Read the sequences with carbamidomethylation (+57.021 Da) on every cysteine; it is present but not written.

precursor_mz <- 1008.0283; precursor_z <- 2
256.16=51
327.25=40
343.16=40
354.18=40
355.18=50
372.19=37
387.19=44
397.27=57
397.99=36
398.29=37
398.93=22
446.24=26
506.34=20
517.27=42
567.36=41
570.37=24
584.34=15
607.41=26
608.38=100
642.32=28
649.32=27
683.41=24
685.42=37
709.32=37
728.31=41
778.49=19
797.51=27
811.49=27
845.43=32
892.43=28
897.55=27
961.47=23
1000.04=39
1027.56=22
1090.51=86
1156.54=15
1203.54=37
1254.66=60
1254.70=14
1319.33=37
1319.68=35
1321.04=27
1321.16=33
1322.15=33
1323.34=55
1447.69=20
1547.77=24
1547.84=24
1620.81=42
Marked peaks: [(343.16, "AAAE internal"), (397.27, "b4"), (446.24, "y4"), (517.27, "y5"), (608.38, "b7-H2O"), (778.49, "b9-H2O"), (845.43, "y17++"), (961.47, "y9"), (1090.51, "y10"), (1254.66, "b13"), (1547.77, "y15")]
Likeliest peptide: LVIAATGAVEEAELMAAAER
Match confidence: 90%
Elemental formula: C86H147N23O30S
Error: +0.8 ppm
Cleavages seen: 8 of 19
Protein: Zinc protease (CCNA_03509, A0A0H3CBS2)
Residues: 185-204
Residues whose order the peaks leave open: L1-I3, T6-E10, A12-E13, L14-M15, A17-R20

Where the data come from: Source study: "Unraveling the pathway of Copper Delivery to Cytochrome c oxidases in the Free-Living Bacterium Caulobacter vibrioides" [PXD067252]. In terms of species, the sample is from Caulobacter vibrioides NA1000. Experimental condition: strain: NA1000; material: whole cells. The proteins were cleaved with trypsin. Instrument of acquisition: timsTOF Pro.